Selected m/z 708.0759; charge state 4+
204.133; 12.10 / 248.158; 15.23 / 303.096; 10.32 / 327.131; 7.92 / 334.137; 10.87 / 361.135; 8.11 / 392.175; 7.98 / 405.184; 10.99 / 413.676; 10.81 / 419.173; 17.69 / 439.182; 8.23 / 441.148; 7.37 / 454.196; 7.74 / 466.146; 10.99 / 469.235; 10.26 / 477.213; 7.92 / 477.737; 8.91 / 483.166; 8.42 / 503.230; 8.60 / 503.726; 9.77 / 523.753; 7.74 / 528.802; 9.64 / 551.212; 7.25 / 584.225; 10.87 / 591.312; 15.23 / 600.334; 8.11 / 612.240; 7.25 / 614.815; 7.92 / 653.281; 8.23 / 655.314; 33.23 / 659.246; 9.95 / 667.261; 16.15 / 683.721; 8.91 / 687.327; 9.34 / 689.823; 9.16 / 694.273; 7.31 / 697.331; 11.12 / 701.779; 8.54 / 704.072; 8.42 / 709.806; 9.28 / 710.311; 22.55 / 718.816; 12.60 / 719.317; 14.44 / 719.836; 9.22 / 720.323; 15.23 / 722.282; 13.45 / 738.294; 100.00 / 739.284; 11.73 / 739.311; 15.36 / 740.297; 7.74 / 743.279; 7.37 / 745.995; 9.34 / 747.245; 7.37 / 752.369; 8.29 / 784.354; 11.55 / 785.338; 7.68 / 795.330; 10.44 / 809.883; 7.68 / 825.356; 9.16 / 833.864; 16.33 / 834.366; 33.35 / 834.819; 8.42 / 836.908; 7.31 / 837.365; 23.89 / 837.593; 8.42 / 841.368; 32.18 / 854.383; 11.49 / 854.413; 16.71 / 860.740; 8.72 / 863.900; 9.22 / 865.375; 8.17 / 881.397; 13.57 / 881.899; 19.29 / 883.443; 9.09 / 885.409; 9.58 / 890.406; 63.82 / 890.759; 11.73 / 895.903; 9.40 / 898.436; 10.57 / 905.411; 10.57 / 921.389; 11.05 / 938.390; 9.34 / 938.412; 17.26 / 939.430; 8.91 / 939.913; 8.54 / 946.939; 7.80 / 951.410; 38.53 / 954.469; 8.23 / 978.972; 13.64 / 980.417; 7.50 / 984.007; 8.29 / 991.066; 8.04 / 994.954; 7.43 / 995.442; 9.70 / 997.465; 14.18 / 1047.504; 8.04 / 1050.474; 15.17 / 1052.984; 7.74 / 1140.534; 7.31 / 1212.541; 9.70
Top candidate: C[Carbamidomethyl]ANHPSAVNVLTEHSEELGEFMETK (firm)
Mods: carbamidomethylation on C1; Chemical formula: C119H185N33O43S2; Theoretical neutral mass: 2828.2745 Da; Matched intensity: 45%; Source protein: Rho guanine nucleotide exchange factor 7 (ARHGEF7, Q14155); Position in protein: 365-389; Neutral mass: 2828.274 Da
Ion assignments: 248.158 -> y2, 334.137 -> b6^2+, 361.135 -> b7-NH3^2+, 466.146 -> b4-NH3, 469.235 -> PSAVN internal, 477.737 -> y8^2+, 655.314 -> y5, 667.261 -> b6, 697.331 -> b13^2+, 709.806 -> y12-H2O^2+, 710.311 -> y12-NH3^2+, 718.816 -> y12^2+, 719.317 -> y12^2+ M+1, 738.294 -> b7, 784.354 -> y6, 825.356 -> y14-NH3^2+, 833.864 -> y14^2+, 837.365 -> b8, 841.368 -> y7, 865.375 -> b16-NH3^2+, 881.397 -> y15-H2O^2+, 881.899 -> y15-NH3^2+, 890.406 -> y15^2+, 938.412 -> b17^2+, 951.410 -> b9, 954.469 -> y8, 994.954 -> b18^2+, 1050.474 -> b10, 1212.541 -> y10

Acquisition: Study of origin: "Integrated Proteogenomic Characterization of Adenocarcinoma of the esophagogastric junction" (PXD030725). This one is from Homo sapiens. Proteins were cut into peptides with trypsin. Instrument for these spectra: autoflex.